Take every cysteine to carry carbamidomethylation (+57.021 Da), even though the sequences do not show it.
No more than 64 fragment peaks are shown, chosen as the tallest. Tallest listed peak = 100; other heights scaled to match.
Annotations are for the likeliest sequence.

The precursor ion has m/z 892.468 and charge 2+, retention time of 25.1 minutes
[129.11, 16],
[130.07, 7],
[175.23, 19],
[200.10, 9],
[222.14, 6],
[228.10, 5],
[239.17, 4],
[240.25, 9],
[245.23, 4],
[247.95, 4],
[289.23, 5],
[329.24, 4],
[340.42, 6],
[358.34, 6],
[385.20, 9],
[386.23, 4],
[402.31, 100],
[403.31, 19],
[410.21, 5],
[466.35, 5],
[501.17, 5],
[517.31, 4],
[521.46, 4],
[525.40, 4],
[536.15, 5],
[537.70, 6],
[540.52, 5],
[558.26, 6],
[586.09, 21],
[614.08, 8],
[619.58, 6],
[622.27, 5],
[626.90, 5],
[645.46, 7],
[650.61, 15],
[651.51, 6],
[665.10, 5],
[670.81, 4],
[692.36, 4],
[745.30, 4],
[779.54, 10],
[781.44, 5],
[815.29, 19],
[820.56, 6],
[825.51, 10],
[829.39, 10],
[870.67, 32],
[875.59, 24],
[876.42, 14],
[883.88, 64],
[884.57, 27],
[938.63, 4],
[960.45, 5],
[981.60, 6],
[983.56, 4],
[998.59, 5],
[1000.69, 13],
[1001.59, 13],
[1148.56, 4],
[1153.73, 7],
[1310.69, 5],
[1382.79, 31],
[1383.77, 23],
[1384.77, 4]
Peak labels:
ion	m/z
y1 +R	175.23
y3 +GG	289.23
y4 +L	402.31
y5 +D	517.31
y9	998.59
y11++ +AT	586.09
y12++ +E	650.61
b12	1382.79
y9-NH3	981.60
y11-NH3	1153.73
b2-H2O	239.17
b2-NH3	240.25
p-H2O++	883.88
y4 M+1	403.31
b12 M+1	1383.77
Sequence: KQVEEATPVREDLGGR (0.99)
Calculated monoisotopic mass: 1782.9224 Da; Share of listed intensity explained: 46%; Cleavages seen: 7 of 15; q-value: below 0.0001; Order taken from the database: K1-E4, A6-T7, P8-E11

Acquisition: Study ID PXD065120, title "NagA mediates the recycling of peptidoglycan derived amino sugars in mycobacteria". Origin (species): Mycolicibacterium smegmatis. Experimental condition: material: whole cells; medium: Middlebrook 7H9; time: mid-exponential phase (OD600 0.8); genotype: wild type. The proteins underwent trypsin digestion. The data come from Orbitrap Fusion. Low-resolution MS/MS; allow 0.5 m/z on fragment masses.